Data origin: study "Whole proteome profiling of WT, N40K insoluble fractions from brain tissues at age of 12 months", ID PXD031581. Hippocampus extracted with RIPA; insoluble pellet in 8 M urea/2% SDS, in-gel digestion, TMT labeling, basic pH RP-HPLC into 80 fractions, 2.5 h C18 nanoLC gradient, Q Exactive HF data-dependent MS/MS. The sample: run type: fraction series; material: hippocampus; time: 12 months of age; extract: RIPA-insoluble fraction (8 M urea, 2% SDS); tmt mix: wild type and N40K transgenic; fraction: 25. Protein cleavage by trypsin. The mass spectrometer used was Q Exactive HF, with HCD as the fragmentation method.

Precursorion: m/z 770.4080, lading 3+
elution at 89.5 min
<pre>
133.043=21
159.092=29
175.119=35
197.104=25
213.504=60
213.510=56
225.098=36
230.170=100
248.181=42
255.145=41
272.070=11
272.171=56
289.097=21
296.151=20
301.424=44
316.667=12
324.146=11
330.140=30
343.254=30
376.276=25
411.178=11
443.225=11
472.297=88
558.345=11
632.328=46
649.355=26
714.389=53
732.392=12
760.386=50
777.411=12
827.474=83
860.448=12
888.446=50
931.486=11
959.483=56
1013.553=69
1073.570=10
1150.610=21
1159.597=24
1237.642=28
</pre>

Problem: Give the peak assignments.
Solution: 175.119 -> y1 +R | 272.171 -> y2 +P | 714.389 -> y6 | 827.474 -> y7 +L | 1013.553 -> y8 +W | 1150.610 -> y9 +H | 1237.642 -> y10 +S | 343.254 -> b1 +(+229.16)-L | 472.297 -> b2 +E | 632.328 -> b3 +C(+57.02) | 760.386 -> b4 +Q | 888.446 -> b5 +Q | 959.483 -> b6 +A | 1159.597 -> b8 +LS | 255.145 -> y2-NH3 | 732.392 -> a4 | 860.448 -> a5 | 931.486 -> a6 | 197.104 -> int(SH-CO) | 225.098 -> int(SH) | 289.097 -> int(C(+57.02)Q) | 296.151 -> int(HW-CO) | 324.146 -> int(HW) | 330.140 -> int(SNQ) | 411.178 -> int(SHW) | 443.225 -> int(LSNQ) | 133.043 -> immonium C(cam) | 159.092 -> immonium W | 230.170 -> whole tag

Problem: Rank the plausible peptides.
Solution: (+229.16)-LEC(+57.02)QQALSHWLSNQIPR (confidence 99%)

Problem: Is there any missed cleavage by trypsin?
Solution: Zero.